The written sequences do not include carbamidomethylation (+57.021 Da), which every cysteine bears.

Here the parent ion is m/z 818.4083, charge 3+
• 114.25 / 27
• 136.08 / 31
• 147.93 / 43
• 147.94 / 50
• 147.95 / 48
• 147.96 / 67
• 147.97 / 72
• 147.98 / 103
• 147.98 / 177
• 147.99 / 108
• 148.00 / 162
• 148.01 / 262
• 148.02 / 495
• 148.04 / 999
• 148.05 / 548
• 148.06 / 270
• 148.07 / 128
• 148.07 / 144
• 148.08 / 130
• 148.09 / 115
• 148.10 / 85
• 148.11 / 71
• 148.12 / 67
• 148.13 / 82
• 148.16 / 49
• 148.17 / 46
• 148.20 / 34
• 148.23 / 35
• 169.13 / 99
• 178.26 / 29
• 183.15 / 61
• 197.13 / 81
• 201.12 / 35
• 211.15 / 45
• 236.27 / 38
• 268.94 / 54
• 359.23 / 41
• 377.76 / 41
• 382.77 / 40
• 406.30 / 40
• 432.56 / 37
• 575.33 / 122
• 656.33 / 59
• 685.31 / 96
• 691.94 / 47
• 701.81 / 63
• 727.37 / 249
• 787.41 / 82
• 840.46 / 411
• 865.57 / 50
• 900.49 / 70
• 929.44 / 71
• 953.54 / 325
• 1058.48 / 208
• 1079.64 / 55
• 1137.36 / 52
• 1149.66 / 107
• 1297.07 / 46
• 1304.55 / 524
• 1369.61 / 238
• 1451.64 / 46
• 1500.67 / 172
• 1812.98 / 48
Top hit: IPFYGSYTEMDPVIIASEGVEK(+8)
Confidence: probable
PTMs: a heavy SILAC label on K22; Molecular formula: C106[13C]6H169N21[15N]2O36S; Theoretical neutral mass: 2452.1963 Da; Bond coverage: 8 of 21; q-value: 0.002; Protein match: Signal recognition particle subunit SRP54 (SRP54, P61011); Taxon: Homo sapiens; Observed mass: 2452.203 Da; Residues the ladder does not order: I1-P2, F3-T8, M10-D11, P12-V13, S17-K22
Identified fragments: 656.33 y6, 727.37 y7, 840.46 y8, 953.54 y9, 1149.66 y11, 575.33 y11^2, 211.15 b2, 929.44 b8, 1058.48 b9, 1304.55 b11, 1500.67 b13, 183.15 a2, 136.08 Y immonium

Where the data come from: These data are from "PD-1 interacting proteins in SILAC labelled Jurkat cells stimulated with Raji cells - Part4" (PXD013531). Material from Homo sapiens was analysed. The study identifies proteins that interact with PD-1 in Jurkat T cells expressing Twin-Strep-tagged PD-1 after contact with SILAC heavy-labelled Raji B cells, expressing or lacking PD-L1, that present the superantigen SEE. Cells were analysed before stimulation and after 2 min of stimulation, in three independent replicates. Sample conditions: strain: Jurkat T cells with heavy-labelled Raji B cells; material: PD-1-OST affinity-purified complexes from cell lysate; extract: Strep-Tactin affinity purification. Protease used: trypsin. The mass spectrometer was Orbitrap Fusion Lumos. Fragment m/z values are singly charged equivalents where a charge could be assigned, and as recorded otherwise.